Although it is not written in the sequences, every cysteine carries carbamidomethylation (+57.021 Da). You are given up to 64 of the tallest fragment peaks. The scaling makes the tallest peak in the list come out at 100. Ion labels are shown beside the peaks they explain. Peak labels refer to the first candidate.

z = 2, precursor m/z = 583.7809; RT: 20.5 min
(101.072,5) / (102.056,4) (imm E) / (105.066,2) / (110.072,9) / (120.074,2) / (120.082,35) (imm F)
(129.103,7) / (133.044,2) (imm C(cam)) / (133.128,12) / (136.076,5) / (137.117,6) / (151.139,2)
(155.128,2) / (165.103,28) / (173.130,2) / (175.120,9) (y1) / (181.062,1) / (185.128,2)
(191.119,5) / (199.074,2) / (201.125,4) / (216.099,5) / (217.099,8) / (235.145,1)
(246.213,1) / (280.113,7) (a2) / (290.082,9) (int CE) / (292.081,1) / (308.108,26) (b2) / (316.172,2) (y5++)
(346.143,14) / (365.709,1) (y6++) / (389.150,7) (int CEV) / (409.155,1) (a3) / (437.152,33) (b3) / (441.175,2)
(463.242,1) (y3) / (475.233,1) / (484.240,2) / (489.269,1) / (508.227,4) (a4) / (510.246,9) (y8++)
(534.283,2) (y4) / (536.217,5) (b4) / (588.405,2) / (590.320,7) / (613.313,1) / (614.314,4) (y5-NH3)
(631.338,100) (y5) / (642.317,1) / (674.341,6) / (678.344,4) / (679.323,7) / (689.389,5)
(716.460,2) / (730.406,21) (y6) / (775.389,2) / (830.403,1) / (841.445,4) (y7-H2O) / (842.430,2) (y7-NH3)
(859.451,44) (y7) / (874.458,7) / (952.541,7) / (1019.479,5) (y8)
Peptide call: FCEVPACKR (prob. 0.99)
Mods: only the fixed ones
Molecular formula: C49H79N15O14S2
Theoretical neutral mass: 1165.5372 Da
Species: Homo sapiens
Measured neutral mass: 1165.547 Da
Residues whose order the peaks leave open: C7-K8

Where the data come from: organism=Homo sapiens. Sample details: extract: whole proteome; method: triplex SILAC (light/medium/heavy), basic reversed-phase fractionation, Q Exactive; silac mix: light DMSO, medium lenalidomide 1 uM, heavy lenalidomide 10 uM; fraction: 18. The peptides come from proteins digested with trypsin. Precursors were fragmented using HCD.